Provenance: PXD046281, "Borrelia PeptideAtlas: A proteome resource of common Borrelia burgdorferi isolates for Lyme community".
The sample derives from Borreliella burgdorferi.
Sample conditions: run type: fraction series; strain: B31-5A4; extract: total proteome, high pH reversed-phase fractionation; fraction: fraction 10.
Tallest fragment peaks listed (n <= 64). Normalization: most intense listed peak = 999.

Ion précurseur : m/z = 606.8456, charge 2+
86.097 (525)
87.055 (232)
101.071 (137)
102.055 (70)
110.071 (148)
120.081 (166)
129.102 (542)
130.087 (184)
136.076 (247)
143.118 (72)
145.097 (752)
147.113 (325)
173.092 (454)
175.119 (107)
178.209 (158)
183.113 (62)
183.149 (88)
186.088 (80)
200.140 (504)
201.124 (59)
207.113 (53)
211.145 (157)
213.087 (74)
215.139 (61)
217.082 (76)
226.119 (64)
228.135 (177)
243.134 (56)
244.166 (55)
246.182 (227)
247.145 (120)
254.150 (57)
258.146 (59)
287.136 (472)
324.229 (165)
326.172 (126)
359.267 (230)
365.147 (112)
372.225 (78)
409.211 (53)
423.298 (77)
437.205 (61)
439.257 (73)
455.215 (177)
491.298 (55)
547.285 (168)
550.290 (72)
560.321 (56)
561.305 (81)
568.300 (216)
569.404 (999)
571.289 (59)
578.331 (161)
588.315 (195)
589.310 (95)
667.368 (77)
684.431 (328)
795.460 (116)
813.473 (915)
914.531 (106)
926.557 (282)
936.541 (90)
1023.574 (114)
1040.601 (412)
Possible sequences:
- TANIEN[+0.9840]PIIVK - secure
PTMs: deamidation on N6; Chemical formula: C54H93N13O18; Residues whose order the peaks leave open: T1-A2, P7-I8
Fragment annotation: y1 147.113, y2 246.182, y3 359.267, y5 569.404, y6 684.431, y7 813.473, y8 926.557, y9 1040.601, b2 173.092, b3 287.136, y1-H2O 129.102, y1-NH3 130.087, y7-H2O 795.460, y9-NH3 1023.574, a2 145.097, internal PI-CO 183.149, internal AN 186.088, internal NI-CO 200.140, internal PI 211.145, internal N[+0.9840]P 213.087, internal IE-CO 215.139, internal NI 228.135, internal IE 243.134, internal PII 324.229, internal N[+0.9840]PI 326.172, internal PIIV 423.298, internal N[+0.9840]PII 439.257, internal IEN[+0.9840]P 455.215, immonium L/I 86.097, immonium N 87.055, immonium E 102.055